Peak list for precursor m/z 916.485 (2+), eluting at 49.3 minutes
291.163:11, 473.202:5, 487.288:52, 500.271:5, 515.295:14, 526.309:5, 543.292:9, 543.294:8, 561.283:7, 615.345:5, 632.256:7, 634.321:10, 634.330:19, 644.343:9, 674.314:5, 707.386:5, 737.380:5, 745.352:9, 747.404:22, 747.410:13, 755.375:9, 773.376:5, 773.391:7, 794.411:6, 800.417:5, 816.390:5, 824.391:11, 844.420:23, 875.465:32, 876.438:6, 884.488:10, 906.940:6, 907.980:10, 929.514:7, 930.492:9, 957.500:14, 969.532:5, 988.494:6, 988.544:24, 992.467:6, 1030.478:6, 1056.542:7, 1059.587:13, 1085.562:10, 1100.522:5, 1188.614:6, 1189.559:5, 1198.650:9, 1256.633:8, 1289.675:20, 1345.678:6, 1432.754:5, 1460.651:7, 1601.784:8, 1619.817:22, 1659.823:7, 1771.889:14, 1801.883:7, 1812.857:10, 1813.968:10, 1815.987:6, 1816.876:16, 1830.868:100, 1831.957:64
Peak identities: 291.163 = y3 +GSK, 487.288 = y5 +PV, 634.321 = y6 +M(+15.99), 747.404 = y7 +L, 875.465 = y8 +Q, 988.544 = y9 +L, 1059.587 = y10 +A, 1188.614 = y11 +E, 1289.675 = y12 +T, 1619.817 = y15 +SGW, 543.292 = b5, 644.343 = b6 +T, 773.376 = b7 +E, 844.420 = b8 +A, 957.500 = b9 +L, 1085.562 = b10 +Q, 1198.650 = b11 +L, 1345.678 = b12 +M(+15.99), 1601.784 = y15-H2O, 755.375 = b7-H2O, 515.295 = a5, 929.514 = a9, 884.488 = precursor-CH4SO++, 907.980 = precursor-NH3++, 1831.957 = precursor
First choice: VISGWTEALQLM(+15.99)PVGSK
Confidence in the match: near certain
Molecular formula: C82H134N20O25S
Calculated monoisotopic mass: 1830.9550 Da
Share of listed intensity explained: 52%
Backbone bonds with an ion: 10 of 16
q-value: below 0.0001
Source protein: Peptidyl-prolyl cis-trans isomerase (D1631_15770, A0A3M7TJ13)
Location: 92-108
Protein's organism: Chryseobacterium nematophagum
Order taken from the database: V1-I2, S3-W5, P13-V14, G15-K17

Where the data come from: Organism(s): Chryseobacterium nematophagum. Experimental condition: material: culture supernatant (secreted proteins); time: overnight culture; extract: TCA precipitation. Digestion of the proteins employed trypsin. Recorded on timsTOF HT.